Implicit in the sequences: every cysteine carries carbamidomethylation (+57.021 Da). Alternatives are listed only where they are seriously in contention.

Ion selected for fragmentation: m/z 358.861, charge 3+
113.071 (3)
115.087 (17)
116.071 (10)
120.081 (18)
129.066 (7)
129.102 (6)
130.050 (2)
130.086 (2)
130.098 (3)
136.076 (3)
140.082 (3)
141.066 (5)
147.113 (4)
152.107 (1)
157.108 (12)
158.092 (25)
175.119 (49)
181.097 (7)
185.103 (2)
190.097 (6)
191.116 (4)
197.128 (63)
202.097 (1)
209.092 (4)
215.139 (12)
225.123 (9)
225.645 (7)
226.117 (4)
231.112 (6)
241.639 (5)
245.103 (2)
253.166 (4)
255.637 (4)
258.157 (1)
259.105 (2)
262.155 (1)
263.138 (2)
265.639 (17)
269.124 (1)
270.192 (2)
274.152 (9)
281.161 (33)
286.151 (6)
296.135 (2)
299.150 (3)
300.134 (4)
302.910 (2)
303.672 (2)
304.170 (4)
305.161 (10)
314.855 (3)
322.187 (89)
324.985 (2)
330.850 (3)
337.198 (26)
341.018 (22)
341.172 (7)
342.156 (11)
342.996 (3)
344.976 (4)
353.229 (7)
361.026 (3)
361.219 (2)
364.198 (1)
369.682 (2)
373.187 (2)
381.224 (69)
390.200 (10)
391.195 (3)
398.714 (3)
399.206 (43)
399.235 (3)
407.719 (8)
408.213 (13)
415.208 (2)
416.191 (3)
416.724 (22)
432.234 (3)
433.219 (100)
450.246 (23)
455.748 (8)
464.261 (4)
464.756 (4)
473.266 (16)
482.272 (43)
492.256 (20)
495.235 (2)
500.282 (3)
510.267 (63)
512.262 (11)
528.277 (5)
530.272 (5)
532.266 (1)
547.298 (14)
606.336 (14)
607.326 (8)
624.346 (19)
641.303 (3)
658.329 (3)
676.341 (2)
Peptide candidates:
* ELREPQFR 99%
Elemental formula: C47H75N15O14; Theoretical neutral mass: 1073.5618 Da; Intensity explained: 55%; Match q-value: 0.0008; Species: Homo sapiens
Peak annotations: 175.119 y1+; 322.187 y2+; 450.246 y3+; 547.298 y4+; 274.152 y4++; 676.341 y5+; 226.117 y5+++; 416.724 y6++; 473.266 y7++; 399.235 b3+; 528.277 b4+; 157.108 y1-H2O+; 158.092 y1-NH3+; 305.161 y2-NH3+; 432.234 y3-H2O+; 433.219 y3-NH3+; 530.272 y4-NH3+; 265.639 y4-NH3++; 658.329 y5-H2O+; 407.719 y6-H2O++; 408.213 y6-NH3++; 464.261 y7-H2O++; 464.756 y7-NH3++; 225.123 b2-H2O+; 381.224 b3-H2O+; 191.116 b3-H2O++; 510.267 b4-H2O+; 255.637 b4-H2O++; 215.139 a2+; 500.282 a4+; 258.157 internal-RE-CO; 270.192 internal-LR; 286.151 internal-RE; 373.187 internal-PQF; 120.081 Imm-F

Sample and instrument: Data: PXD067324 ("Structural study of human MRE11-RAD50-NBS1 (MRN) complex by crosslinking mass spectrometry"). Taxon: Homo sapiens. Sample details: material: purified recombinant MRN complex with ATM and DNA; strain: Expi293F (expression host); treatment: BS3 crosslinking with 80 bp dsDNA, ATP and ATM; extract: in-gel trypsin digest. Digest: trypsin. Measured on Orbitrap Exploris 480. Where isotope peaks gave a fragment's charge, it was converted to its singly charged m/z.